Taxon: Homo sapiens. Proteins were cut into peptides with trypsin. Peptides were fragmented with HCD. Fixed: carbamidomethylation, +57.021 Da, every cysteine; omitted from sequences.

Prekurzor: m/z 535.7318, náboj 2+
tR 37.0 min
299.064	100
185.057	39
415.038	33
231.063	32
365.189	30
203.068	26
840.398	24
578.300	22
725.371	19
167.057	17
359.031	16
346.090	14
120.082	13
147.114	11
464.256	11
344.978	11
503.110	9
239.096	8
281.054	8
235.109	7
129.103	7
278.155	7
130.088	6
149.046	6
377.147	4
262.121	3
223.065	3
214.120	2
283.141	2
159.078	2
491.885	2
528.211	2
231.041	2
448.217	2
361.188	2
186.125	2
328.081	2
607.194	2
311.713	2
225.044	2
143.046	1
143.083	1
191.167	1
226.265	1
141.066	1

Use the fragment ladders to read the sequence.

The precursor has m/z 535.7318 and charge 2+, which gives a neutral mass of 1069.449 Da.

y series, read from the C-terminus, starting from water plus a proton (19.018):
y1 147.114: +128.096 = K
y2 278.155: +131.041 = M
y3 365.189: +87.034 = S
y4 464.256: +99.067 = V
y5 578.300: +114.044 = N
y6 725.371: +147.071 = F
y7 840.398: +115.027 = D
The last y ion falls 230.06 short of MH+, which corresponds to a gap consistent with D + D

Reading the b ions from the N-terminus, with a proton (1.007) as the start:
b2 231.063: +230.056 = a gap consistent with D + D
b3 346.090: +115.027 = D

Reading, N- to C-terminus: [230.056 Da]DFNVSMK (unresolved stretches are given as masses).

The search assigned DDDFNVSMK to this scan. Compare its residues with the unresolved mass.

Gap 230.056 -> DD (230.054)
Whole peptide: calculated 1069.439 Da, measured 1069.449.

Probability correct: 99%
Fragment annotation: 120.082 -> Imm-F | 129.103 -> y1-H2O+ | 130.088 -> y1-NH3+ | 147.114 -> y1+ | 186.125 -> int NV-CO | 203.068 -> a2+ | 214.120 -> int NV | 231.063 -> b2+ | 262.121 -> int FN | 278.155 -> y2+ | 328.081 -> b3-H2O+ | 346.090 -> b3+ | 361.188 -> int FNV | 365.189 -> y3+ | 377.147 -> int DFN | 464.256 -> y4+ | 578.300 -> y5+ | 725.371 -> y6+ | 840.398 -> y7+